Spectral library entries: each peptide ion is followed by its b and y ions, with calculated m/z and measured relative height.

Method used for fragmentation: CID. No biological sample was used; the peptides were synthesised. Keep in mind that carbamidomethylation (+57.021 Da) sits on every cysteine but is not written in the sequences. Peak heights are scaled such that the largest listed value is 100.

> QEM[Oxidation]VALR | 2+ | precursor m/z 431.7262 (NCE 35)
{175.119, 26} [y1]
{258.108, 4} [b2]
{288.203, 44} [y2]
{303.176, 19} [y5++]
{359.240, 100} [y3]
{367.697, 2} [y6++]
{405.144, 4} [b3]
{458.309, 23} [y4]
{504.212, 2} [b4]
{575.249, 1} [b5]
{605.344, 12} [y5]
{688.333, 2} [b6]
{734.387, 1} [y6]

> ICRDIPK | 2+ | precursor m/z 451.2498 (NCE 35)
{147.113, 6} [y1]
{244.166, 45} [y2]
{273.129, 1} [b4++]
{274.122, 1} [b2]
{314.692, 1} [y5++]
{329.671, 12} [b5++]
{357.250, 48} [y3]
{378.197, 10} [b6++]
{394.708, 5} [y6++]
{430.223, 2} [b3]
{472.277, 1} [y4]
{545.250, 89} [b4]
{628.378, 3} [y5]
{658.334, 100} [b5]
{755.387, 2} [b6]
{788.408, 3} [y6]

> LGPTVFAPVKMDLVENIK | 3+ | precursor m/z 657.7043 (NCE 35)
{252.145, 1} [y4++]
{260.197, 1} [y2]
{268.166, 1} [b3]
{358.221, 1} [y6++]
{369.213, 1} [b4]
{374.240, 1} [y3]
{468.282, 10} [b5]
{481.255, 1} [y8++]
{503.282, 5} [y4]
{505.805, 1} [b10++]
{545.302, 3} [y9++]
{571.326, 2} [b11++]
{615.350, 7} [b6]
{628.839, 5} [b12++]
{643.363, 20} [y11++]
{678.881, 16} [y12++]
{685.381, 3} [b13++]
{686.387, 3} [b7]
{715.435, 5} [y6]
{734.915, 1} [b14++]
{752.416, 100} [y13++]
{783.440, 2} [b8]
{799.437, 1} [b15++]
{801.950, 22} [y14++]
{830.462, 4} [y7]
{852.474, 10} [y15++]
{856.458, 2} [b16++]
{882.508, 2} [b9]
{901.000, 18} [y16++]
{913.000, 2} [b17++]
{929.511, 20} [y17++]
{961.502, 3} [y8]
{1010.603, 1} [b10]
{1089.597, 1} [y9]
{1141.644, 1} [b11]
{1188.666, 1} [y10]
{1256.671, 1} [b12]
{1285.718, 1} [y11]
{1369.755, 1} [b13]

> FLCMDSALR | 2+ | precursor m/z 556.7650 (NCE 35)
{175.119, 3} [y1]
{223.640, 1} [y4++]
{261.160, 20} [b2]
{281.153, 1} [y5++]
{288.203, 3} [y2]
{359.240, 4} [y3]
{421.190, 25} [b3]
{426.689, 51} [y7++]
{446.272, 13} [y4]
{483.231, 11} [y8++]
{561.299, 2} [y5]
{667.258, 6} [b5]
{692.340, 35} [y6]
{754.290, 1} [b6]
{825.327, 2} [b7]
{852.370, 100} [y7]
{938.411, 3} [b8]
{965.454, 5} [y8]

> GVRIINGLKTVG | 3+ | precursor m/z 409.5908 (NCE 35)
{157.097, 3} [b2]
{157.103, 3} [b3++]
{175.108, 3} [y2]
{213.645, 1} [b4++]
{259.171, 6} [y5++]
{270.187, 23} [b5++]
{276.155, 5} [y3]
{287.682, 7} [y6++]
{313.198, 9} [b3]
{327.208, 56} [b6++]
{344.703, 32} [y7++]
{355.719, 9} [b7++]
{401.245, 10} [y8++]
{426.282, 10} [b4]
{476.309, 2} [b9++]
{517.334, 11} [y5]
{526.832, 22} [b10++]
{535.838, 21} [y10++]
{539.366, 25} [b5]
{574.356, 50} [y6]
{576.367, 100} [b11++]
{585.372, 1} [y11++]
{653.409, 9} [b6]
{688.399, 17} [y7]
{710.431, 5} [b7]
{801.483, 1} [y8]
{823.515, 4} [b8]
{951.610, 1} [b9]

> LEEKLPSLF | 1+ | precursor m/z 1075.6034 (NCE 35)
{366.202, 1} [y3]
{372.177, 5} [b3]
{463.255, 9} [y4]
{500.271, 26} [b4]
{576.339, 12} [y5]
{613.356, 100} [b5]
{704.434, 8} [y6]
{710.408, 4} [b6]
{797.440, 9} [b7]
{833.477, 18} [y7]
{910.524, 88} [b8]
{962.519, 1} [y8]

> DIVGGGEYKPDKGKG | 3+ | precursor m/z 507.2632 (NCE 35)
{195.129, 1} [y4++]
{204.134, 1} [y2]
{229.118, 15} [b2]
{252.642, 1} [y5++]
{261.156, 1} [y3]
{301.169, 1} [y6++]
{328.187, 4} [b3]
{365.216, 1} [y7++]
{385.208, 1} [b4]
{389.251, 1} [y4]
{442.230, 1} [b5]
{446.748, 1} [y8++]
{460.230, 1} [b9++]
{499.251, 1} [b6]
{511.269, 1} [y9++]
{539.780, 1} [y10++]
{566.269, 1} [b11++]
{568.291, 5} [y11++]
{596.801, 39} [y12++]
{601.330, 2} [y6]
{628.294, 1} [b7]
{630.317, 1} [b12++]
{646.336, 100} [y13++]
{702.878, 1} [y14++]
{722.875, 1} [b14++]
{729.425, 1} [y7]
{791.357, 1} [b8]
{892.489, 1} [y8]
{919.452, 1} [b9]
{1131.532, 1} [b11]

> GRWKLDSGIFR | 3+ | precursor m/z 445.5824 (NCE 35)
{175.119, 7} [y1]
{214.130, 6} [b2]
{218.139, 1} [y3++]
{264.656, 3} [b4++]
{290.166, 3} [y5++]
{321.198, 43} [b5++]
{322.187, 24} [y2]
{347.680, 2} [y6++]
{378.711, 68} [b6++]
{400.209, 6} [b3]
{404.222, 5} [y7++]
{422.227, 10} [b7++]
{435.271, 16} [y3]
{450.738, 1} [b8++]
{468.269, 2} [y8++]
{492.293, 43} [y4]
{507.280, 5} [b9++]
{528.304, 32} [b4]
{561.309, 14} [y9++]
{579.325, 100} [y5]
{639.359, 1} [y10++]
{641.388, 8} [b5]
{694.352, 45} [y6]
{756.415, 2} [b6]
{807.436, 5} [y7]
{843.447, 1} [b7]
{900.469, 1} [b8]
{935.531, 1} [y8]
{1013.553, 1} [b9]

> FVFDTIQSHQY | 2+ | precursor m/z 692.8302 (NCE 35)
{247.144, 13} [b2]
{310.140, 4} [y2]
{388.190, 1} [y6++]
{394.213, 6} [b3]
{438.714, 1} [y7++]
{447.199, 9} [y3]
{496.228, 1} [y8++]
{509.239, 10} [b4]
{534.231, 28} [y4]
{538.264, 1} [b9++]
{569.762, 35} [y9++]
{602.293, 100} [b10++]
{610.287, 10} [b5]
{619.296, 4} [y10++]
{662.289, 32} [y5]
{723.371, 10} [b6]
{775.373, 13} [y6]
{851.430, 13} [b7]
{876.421, 15} [y7]
{938.462, 6} [b8]
{991.448, 18} [y8]
{1075.521, 4} [b9]
{1138.516, 47} [y9]
{1203.579, 1} [b10]
{1237.585, 1} [y10]

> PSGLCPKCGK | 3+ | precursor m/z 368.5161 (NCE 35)
{147.113, 1} [y1]
{182.586, 1} [y3++]
{185.092, 4} [b2]
{204.134, 1} [y2]
{242.114, 1} [b3]
{246.634, 1} [y4++]
{295.160, 2} [y5++]
{355.198, 4} [b4]
{364.165, 1} [y3]
{370.692, 1} [b7++]
{375.175, 4} [y6++]
{431.717, 3} [y7++]
{460.228, 41} [y8++]
{479.218, 2} [b9++]
{492.260, 1} [y4]
{503.744, 100} [y9++]
{515.228, 2} [b5]
{589.313, 7} [y5]
{612.281, 1} [b6]
{740.376, 1} [b7]
{749.343, 1} [y6]
{862.427, 1} [y7]
{919.449, 1} [y8]

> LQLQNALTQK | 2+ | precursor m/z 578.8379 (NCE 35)
{242.150, 35} [b2]
{275.171, 3} [y2]
{337.695, 1} [y6++]
{355.234, 10} [b3]
{376.219, 29} [y3]
{401.725, 1} [y7++]
{458.267, 6} [y8++]
{483.293, 5} [b4]
{489.303, 12} [y4]
{522.296, 8} [y9++]
{560.340, 8} [y5]
{597.336, 2} [b5]
{668.373, 5} [b6]
{674.383, 23} [y6]
{781.457, 11} [b7]
{802.442, 31} [y7]
{882.504, 3} [b8]
{915.526, 100} [y8]
{1010.563, 4} [b9]
{1043.584, 1} [y9]